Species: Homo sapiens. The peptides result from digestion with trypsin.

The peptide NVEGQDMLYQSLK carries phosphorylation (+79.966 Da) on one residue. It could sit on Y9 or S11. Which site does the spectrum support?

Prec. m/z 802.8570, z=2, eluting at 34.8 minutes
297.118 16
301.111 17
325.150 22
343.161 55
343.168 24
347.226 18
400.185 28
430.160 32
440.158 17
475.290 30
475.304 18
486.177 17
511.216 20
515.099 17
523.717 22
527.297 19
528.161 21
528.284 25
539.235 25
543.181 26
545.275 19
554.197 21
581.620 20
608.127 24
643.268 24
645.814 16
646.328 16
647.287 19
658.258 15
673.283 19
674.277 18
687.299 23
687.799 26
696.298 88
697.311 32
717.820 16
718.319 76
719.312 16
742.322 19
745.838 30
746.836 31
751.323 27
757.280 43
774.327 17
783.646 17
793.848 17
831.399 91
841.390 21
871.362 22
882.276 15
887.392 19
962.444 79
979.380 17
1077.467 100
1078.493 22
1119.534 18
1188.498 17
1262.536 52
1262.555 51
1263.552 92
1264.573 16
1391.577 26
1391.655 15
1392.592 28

The modification lies on Y9, hence NVEGQDMLY(ph)QSLK. Placement on Y9 fits y3 at 347.226 and y4 at 475.290; placement on S11 does not.

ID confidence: 0.99
Labelled peaks: 325.150 (b3-18), 343.161 (b3), 347.226 (y3), 400.185 (b4), 475.290 (y4), 511.216 (b5-17), 539.235 (y8^2), 643.268 (b6), 687.299 (y11-18^2), 687.799 (y11-17^2), 696.298 (y11^2), 718.319 (y5), 745.838 (y12^2), 757.280 (b7-17), 793.848 (parent-18^2), 831.399 (y6), 887.392 (b8), 962.444 (y7), 1077.467 (y8), 1188.498 (y9-17), 1262.555 (y10), 1391.577 (y11)